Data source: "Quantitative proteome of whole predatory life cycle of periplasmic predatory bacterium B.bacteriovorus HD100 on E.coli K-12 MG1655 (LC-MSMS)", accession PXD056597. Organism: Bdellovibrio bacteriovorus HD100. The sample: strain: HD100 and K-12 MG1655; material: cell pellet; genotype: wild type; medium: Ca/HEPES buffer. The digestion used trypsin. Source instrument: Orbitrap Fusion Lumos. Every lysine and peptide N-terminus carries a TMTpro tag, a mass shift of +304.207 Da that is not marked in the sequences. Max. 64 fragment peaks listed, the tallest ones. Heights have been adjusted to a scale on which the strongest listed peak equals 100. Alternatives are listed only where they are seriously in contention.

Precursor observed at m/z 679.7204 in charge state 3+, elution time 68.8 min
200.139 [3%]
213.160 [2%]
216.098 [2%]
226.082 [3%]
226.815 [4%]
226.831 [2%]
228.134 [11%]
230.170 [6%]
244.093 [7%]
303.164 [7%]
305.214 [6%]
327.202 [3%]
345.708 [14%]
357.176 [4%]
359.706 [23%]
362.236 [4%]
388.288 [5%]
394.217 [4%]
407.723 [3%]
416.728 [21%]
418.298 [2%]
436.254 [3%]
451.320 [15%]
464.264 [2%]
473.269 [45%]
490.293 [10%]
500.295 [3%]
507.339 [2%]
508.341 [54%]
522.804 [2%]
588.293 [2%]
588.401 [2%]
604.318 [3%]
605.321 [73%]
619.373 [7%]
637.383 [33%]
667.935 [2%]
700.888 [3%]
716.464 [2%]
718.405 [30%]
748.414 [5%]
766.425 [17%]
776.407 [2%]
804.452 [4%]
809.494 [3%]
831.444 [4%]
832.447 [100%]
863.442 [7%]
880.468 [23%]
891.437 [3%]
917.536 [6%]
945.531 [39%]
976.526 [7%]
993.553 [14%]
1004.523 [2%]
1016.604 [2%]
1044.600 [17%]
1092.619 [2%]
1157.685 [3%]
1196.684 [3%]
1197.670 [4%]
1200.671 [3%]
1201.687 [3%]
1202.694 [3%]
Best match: GQDINLVLNEEGK
How sure: 99%
Modified residues: only the fixed ones
Theoretical neutral mass: 2036.1399 Da
Error: -0.3 ppm
Bond coverage: 12 of 12
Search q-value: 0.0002
Protein: Uncharacterized protein (Bd2058, Q6MLF3)
Taxon: Bdellovibrio bacteriovorus
Observed mass: 2036.139 Da
Residues the ladder does not order: none
Assigned peaks: 200.14 (internal IN-CO), 213.16 (internal LV), 216.10 (internal QD-CO), 228.13 (internal IN), 244.09 (internal QD), 305.21 (whole tag), 327.20 (internal NLV), 357.18 (internal QDI), 362.24 (b1), 451.32 (y1), 473.27 (b2-NH3), 490.29 (b2), 508.34 (y2), 588.29 (b3-NH3), 605.32 (b3), 619.37 (y3-H2O), 637.38 (y3), 718.41 (b4), 748.41 (y4-H2O), 766.43 (y4), 804.45 (a5), 832.45 (b5), 863.44 (y5-NH3), 880.47 (y5), 917.54 (a6), 945.53 (b6), 976.53 (y6-NH3), 993.55 (y6), 1016.60 (a7), 1044.60 (b7), 1092.62 (y7), 1157.69 (b8)